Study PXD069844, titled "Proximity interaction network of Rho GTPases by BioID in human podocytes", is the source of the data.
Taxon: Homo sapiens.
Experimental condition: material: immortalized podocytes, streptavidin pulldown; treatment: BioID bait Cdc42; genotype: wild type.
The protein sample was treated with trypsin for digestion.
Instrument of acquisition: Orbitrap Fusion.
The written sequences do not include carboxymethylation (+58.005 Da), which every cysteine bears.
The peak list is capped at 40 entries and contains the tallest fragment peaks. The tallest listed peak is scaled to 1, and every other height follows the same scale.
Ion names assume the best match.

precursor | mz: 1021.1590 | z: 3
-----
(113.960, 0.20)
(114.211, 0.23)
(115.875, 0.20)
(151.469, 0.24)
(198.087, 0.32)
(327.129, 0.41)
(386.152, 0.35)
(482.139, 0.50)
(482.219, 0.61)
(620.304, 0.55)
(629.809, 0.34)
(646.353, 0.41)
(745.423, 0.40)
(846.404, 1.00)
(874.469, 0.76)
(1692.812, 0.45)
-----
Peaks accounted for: 646.353 y6, 745.423 y7, 874.469 y8, 846.404 y16++, 620.304 b11-H2O++
Ranked matches: {"EAEKENLVEQSIPSNACSSLEVEAAISR": "60%"}